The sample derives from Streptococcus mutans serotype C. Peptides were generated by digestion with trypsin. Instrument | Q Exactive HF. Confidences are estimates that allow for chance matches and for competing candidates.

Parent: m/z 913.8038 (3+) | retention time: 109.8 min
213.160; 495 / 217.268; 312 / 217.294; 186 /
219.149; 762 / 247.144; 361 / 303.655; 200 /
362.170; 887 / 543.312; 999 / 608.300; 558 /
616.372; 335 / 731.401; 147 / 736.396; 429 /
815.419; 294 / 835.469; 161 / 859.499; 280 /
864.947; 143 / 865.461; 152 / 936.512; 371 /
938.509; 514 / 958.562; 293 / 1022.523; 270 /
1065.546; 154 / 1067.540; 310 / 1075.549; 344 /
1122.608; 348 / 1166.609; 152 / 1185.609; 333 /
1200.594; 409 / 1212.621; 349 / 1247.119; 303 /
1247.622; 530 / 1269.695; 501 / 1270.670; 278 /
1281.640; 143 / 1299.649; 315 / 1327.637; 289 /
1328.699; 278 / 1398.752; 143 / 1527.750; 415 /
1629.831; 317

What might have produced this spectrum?
VFDVEPIRDEVLDFETVKANFEK
Certainty: high

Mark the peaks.
* 362.17 = b(3)
* 219.15 = a(2)
* 608.30 = y(5)
* 1247.62 = y(21)^2+ M+1
* 938.51 = b(8)-H2O
* 736.40 = y(6)
* 1527.75 = b(13)
* 1200.59 = b(10)
* 936.51 = y(8)
* 247.14 = b(2)
* 1212.62 = y(10)
* 1075.55 = y(18)^2+
* 1299.65 = b(11)
* 1247.12 = y(21)^2+
* 1327.64 = y(11)
* 835.47 = y(7)
* 1065.55 = y(9)
* 1281.64 = b(11)-H2O
Probably co-isolated: VLINNKQGAIDNLTLTDVVGEDQEIVKDSLVAAR [z=4] - b(2) 213.16, y(6) 616.37, y(7) 731.40, y(8) 859.50, y(9) 958.56, y(15) 1629.83